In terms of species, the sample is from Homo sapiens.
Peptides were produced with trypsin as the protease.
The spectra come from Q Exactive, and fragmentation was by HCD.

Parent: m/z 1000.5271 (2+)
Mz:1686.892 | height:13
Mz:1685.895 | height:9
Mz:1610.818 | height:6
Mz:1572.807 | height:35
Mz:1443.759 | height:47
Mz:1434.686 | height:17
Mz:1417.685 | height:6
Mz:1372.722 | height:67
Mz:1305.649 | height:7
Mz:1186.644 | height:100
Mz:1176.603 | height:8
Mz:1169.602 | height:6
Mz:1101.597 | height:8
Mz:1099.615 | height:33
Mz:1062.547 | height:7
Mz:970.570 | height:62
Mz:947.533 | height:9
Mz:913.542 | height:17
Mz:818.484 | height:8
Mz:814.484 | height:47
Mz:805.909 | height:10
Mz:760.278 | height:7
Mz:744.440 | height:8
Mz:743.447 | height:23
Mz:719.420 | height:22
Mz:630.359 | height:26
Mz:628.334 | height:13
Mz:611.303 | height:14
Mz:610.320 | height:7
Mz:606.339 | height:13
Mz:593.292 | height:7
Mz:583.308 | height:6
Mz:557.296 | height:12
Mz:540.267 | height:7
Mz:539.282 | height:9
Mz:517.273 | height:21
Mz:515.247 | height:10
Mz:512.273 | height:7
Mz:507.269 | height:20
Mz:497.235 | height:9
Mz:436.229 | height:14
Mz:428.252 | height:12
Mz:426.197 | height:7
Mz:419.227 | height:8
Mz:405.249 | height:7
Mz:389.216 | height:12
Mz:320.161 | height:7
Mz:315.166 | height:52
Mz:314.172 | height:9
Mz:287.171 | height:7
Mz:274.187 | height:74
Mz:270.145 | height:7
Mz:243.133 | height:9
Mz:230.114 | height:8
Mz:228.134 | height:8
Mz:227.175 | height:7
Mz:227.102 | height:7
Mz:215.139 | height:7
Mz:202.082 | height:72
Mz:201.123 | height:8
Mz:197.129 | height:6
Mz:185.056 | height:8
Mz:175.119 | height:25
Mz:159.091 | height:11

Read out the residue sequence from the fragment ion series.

A neutral mass of 1999.040 Da follows from the precursor at m/z 1000.5271 with charge 2+.

y series, read from the C-terminus, beginning at water plus a proton (19.018):
y1 175.119: +156.101 = R
y2 274.187: +99.068 = V
y3 389.216: +115.029 = D
y4 517.273: +128.057 = Q
y5 630.359: +113.086 = L/I
y6 743.447: +113.088 = L/I
y7 814.484: +71.037 = A
y8 913.542: +99.058 = V
y9 970.570: +57.028 = G
y10 1099.615: +129.045 = E
y11 1186.644: +87.029 = S
y12 1372.722: +186.078 = W
y13 1443.759: +71.037 = A
y14 1572.807: +129.048 = E
y15 1685.895: +113.088 = L/I
Intact peptide (MH+) less the final y ion: 314.15 = tentatively Q + W, order unknown

Stepping through the b ions from the N-terminus, beginning from a proton (1.007):
b2 202.082: +201.075 = tentatively N + S, order unknown
b3 315.166: +113.084 = L/I
b4 428.252: +113.086 = L/I
b5 557.296: +129.044 = E
b6 628.334: +71.038 = A

What the steps support is (201.075 Da)LLEAWSEGVALLQDVR; they leave the rest open. Read L as L or I.

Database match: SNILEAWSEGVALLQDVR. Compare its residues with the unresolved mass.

201.075: SN, 201.075 by calculation
Its calculated mass is 1999.037 Da, and the precursor gives 1999.040.

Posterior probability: 0.99
Annotated peaks: [(159.091, "W immonium"), (175.119, "y1"), (185.056, "b2-NH3"), (202.082, "b2"), (215.139, "int LE-CO"), (227.175, "int IL"), (228.134, "int NI"), (243.133, "int LE"), (274.187, "y2"), (287.171, "a3"), (314.172, "int LEA"), (315.166, "b3"), (389.216, "y3"), (428.252, "b4"), (517.273, "y4"), (539.282, "b5-H2O"), (540.267, "b5-NH3"), (557.296, "b5"), (610.320, "b6-H2O"), (611.303, "b6-NH3"), (628.334, "b6"), (630.359, "y5"), (743.447, "y6"), (814.484, "y7"), (913.542, "y8"), (970.570, "y9"), (1099.615, "y10"), (1169.602, "y11-NH3"), (1186.644, "y11"), (1372.722, "y12"), (1443.759, "y13"), (1572.807, "y14"), (1685.895, "y15"), (1686.892, "y15 13C")]